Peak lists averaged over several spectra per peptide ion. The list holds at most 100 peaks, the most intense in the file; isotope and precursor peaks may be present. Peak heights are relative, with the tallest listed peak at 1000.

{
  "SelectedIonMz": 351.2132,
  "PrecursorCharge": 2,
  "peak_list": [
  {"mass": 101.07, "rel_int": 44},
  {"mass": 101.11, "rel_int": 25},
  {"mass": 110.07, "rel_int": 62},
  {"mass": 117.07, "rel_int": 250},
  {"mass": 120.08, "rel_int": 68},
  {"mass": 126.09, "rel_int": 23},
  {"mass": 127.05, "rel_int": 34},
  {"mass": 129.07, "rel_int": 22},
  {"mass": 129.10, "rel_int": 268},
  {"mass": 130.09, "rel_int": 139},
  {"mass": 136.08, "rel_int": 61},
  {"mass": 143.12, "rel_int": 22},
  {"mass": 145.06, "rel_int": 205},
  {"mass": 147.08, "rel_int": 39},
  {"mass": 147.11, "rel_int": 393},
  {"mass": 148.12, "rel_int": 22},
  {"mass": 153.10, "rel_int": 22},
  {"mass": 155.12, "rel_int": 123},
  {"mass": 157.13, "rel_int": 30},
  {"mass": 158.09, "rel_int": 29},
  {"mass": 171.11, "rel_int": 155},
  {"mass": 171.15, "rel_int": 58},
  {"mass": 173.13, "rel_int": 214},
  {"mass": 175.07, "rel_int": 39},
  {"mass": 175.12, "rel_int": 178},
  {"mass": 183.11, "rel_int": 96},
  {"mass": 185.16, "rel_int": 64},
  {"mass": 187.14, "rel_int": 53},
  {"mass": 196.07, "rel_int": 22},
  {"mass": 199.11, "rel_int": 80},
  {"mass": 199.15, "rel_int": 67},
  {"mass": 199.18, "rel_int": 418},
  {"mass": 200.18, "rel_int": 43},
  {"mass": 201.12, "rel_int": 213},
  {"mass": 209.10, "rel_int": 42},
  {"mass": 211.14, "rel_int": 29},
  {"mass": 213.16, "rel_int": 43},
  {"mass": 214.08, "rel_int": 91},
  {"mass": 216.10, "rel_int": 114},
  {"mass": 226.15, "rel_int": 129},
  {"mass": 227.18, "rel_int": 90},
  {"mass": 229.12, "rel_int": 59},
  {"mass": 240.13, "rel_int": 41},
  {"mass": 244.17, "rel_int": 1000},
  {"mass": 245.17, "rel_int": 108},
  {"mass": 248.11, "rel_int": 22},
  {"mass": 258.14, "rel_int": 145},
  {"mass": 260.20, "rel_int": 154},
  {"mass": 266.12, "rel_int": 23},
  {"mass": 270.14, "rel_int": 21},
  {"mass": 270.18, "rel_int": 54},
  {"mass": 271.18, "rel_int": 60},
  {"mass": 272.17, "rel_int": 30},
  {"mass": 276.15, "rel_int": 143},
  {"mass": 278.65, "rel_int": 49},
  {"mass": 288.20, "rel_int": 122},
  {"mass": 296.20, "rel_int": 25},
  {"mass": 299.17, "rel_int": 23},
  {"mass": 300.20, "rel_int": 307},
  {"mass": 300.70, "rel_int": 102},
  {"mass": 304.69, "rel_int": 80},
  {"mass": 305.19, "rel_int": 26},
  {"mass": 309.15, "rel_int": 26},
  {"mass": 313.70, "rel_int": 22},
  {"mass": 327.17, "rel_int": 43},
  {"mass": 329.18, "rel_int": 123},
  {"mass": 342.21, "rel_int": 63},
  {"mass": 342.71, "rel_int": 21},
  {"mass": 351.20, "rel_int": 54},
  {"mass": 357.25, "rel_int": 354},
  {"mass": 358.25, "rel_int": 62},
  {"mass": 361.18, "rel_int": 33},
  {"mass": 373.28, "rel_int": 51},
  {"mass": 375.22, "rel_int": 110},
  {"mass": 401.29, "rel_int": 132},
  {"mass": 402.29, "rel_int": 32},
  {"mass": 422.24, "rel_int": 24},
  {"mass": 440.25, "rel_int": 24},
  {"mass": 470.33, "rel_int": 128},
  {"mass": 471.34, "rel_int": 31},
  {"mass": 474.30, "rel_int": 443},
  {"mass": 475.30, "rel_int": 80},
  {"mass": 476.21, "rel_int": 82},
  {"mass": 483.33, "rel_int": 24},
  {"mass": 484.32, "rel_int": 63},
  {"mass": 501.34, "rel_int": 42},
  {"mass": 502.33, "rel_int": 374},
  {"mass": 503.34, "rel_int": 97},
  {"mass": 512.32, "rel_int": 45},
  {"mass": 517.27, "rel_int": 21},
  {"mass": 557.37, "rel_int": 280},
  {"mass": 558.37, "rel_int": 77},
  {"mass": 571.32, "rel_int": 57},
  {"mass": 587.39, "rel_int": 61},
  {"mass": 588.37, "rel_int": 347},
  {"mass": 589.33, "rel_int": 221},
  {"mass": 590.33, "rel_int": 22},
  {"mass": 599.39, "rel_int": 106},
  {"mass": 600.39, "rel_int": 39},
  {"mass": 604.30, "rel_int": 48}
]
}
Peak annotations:
y1: 147.11
y2: 244.17
y3: 357.25
y4: 470.33
y5: 557.37
b2: 145.06
y1-18: 129.10
y1-17: 130.09
y2-18: 226.15
y5-18(2+): 270.18
y6-18(2+): 313.70
b2-18: 127.05
b3-18: 214.08
b4-18: 327.17
b5-18: 440.25
a2: 117.07
parent-18(2+): 342.21
Imm-K: 101.11
y1 13C: 148.12
y2 13C: 245.17
parent-18(2+) 13C: 342.71
y3 13C: 358.25
y4 13C: 471.34
y5 13C: 558.37
Peptide call: GSSLLPK
Chance of being right: 99%
Other possibilities: none
Elemental formula: C31H56N8O10; Intensity explained: 36%; Residues the ladder does not order: G1-S2

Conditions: The biological material was derived from Escherichia coli. MS/MS fragmentation: HCD.